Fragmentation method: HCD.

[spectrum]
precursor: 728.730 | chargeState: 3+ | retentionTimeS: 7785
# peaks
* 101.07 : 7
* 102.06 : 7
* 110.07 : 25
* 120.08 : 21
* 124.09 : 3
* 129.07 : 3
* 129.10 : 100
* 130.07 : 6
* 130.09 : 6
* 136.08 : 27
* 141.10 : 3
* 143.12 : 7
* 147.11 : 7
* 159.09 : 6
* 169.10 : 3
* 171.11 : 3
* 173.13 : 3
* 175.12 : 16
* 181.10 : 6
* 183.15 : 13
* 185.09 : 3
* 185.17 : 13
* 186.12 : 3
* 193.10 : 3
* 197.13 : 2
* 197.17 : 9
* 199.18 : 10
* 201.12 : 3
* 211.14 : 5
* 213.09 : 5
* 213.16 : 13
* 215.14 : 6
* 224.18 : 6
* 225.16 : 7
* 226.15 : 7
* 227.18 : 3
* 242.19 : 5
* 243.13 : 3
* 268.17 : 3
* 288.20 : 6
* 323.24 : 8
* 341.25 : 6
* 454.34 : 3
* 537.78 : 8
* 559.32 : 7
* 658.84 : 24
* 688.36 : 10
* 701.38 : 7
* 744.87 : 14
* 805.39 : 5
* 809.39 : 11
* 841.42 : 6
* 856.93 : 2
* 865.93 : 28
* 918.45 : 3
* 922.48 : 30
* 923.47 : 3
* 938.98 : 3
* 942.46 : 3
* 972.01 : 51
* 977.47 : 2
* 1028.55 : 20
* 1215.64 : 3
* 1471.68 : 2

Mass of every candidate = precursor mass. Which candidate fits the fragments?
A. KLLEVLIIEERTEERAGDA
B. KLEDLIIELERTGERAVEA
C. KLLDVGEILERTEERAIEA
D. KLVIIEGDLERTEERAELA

KLVIIEGDLERTEERAELA, candidate D.

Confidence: probable
Peak annotations:
102.06 → imm. E
224.18 → b2-H2O
225.16 → b2-NH3
242.19 → b2
323.24 → b3-H2O
341.25 → b3
454.34 → b4
537.78 → y9++
559.32 → y5
658.84 → y11++
688.36 → y6
744.87 → y13++
809.39 → y14++
856.93 → y15-H2O++
865.93 → y15++
918.45 → y8
922.48 → y16++
972.01 → y17++
1028.55 → y18++